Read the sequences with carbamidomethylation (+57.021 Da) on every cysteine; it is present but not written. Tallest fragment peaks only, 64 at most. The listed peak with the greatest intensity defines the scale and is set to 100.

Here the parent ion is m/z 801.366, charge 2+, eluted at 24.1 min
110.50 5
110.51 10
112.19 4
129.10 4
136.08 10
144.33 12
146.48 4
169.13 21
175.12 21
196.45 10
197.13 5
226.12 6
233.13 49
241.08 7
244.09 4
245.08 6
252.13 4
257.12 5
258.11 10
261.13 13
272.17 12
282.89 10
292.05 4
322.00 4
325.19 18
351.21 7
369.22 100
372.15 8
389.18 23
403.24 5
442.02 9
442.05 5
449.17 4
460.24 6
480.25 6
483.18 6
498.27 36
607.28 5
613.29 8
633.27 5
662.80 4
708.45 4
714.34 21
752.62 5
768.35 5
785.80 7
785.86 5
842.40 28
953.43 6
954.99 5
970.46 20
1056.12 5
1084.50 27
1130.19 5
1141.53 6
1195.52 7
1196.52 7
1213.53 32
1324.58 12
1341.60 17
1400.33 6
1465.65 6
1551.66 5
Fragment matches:
y1 +R	175.12
y2 +P	272.17
y3 +P	369.22
y4 +E	498.27
y5 +D	613.29
y6 +T	714.34
y7 +Q	842.40
y8 +Q	970.46
y9 +N	1084.50
y10 +E	1213.53
y10²⁺	607.28
y11 +Q	1341.60
b2 +M(+15.99)L	261.13
b3 +Q	389.18
y3-H2O	351.21
y4-H2O	480.25
y8-NH3	953.43
y10-H2O	1195.52
y10-NH3	1196.52
y11-NH3	1324.58
b2-CH4SO	197.13
b3-CH4SO	325.19
a2	233.13
EN internal	244.09
DE internal	245.08
QQ internal	257.12
QE internal	258.11
QEN internal	372.15
Plausible peptides:
1. M(+15.99)LQENQQTDEPPR (confidence 99%)
Modifications: oxidation on M1; Matched intensity: 70%; From protein: PDZ and LIM domain 1 (elfin) (PDLIM1, A0A671XU00); Residues: 195-207; Organism: Sparus aurata; Residues whose order the peaks leave open: M1-L2

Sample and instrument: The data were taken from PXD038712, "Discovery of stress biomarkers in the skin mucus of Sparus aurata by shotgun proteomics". The sample was obtained from Sparus aurata. Conditions of this sample: material: skin mucus; treatment: repeated net-handling. The peptides come from proteins digested with trypsin. Source instrument: Q Exactive.